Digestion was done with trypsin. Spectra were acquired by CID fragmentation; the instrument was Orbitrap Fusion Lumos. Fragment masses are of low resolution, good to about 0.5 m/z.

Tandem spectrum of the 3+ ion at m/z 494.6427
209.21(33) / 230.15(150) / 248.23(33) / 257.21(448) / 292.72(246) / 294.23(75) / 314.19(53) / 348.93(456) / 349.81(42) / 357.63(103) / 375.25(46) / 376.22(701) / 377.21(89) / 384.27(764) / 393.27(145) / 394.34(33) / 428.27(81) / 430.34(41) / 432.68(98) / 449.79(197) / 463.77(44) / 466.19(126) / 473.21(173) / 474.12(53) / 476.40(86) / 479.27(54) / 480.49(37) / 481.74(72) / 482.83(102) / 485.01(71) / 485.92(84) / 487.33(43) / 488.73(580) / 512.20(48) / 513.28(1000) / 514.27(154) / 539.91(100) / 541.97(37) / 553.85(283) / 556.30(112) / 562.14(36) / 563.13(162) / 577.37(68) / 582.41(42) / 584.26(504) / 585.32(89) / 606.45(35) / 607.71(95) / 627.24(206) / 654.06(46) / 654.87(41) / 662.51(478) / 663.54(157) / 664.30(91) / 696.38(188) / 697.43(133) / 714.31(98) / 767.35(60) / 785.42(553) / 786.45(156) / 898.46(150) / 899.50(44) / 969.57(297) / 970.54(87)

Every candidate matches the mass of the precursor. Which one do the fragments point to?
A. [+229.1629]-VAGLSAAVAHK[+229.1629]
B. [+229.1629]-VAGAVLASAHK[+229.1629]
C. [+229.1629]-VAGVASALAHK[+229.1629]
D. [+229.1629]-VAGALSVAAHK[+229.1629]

C

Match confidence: very strong
Labelled peaks:
257.21  y2++ or y5+++
292.72  y3++
314.19  b5++
357.63  b6++
376.22  y1+
377.21  y1+ 13C
384.27  b7-H2O++
393.27  b7++
428.27  y6++
449.79  b8++
463.77  y7++
476.40  b9-H2O++
488.73  prec-H2O+++
513.28  y2+
514.27  y2+ 13C
541.97  y9++
553.85  b10++
556.30  b4+
577.37  y10++
584.26  y3+
585.32  y3+ 13C
627.24  b5+
696.38  b6-H2O+
697.43  y4+
714.31  b6+
785.42  b7+
786.45  b7+ 13C
898.46  b8+
899.50  b8+ 13C
969.57  b9+
970.54  b9+ 13C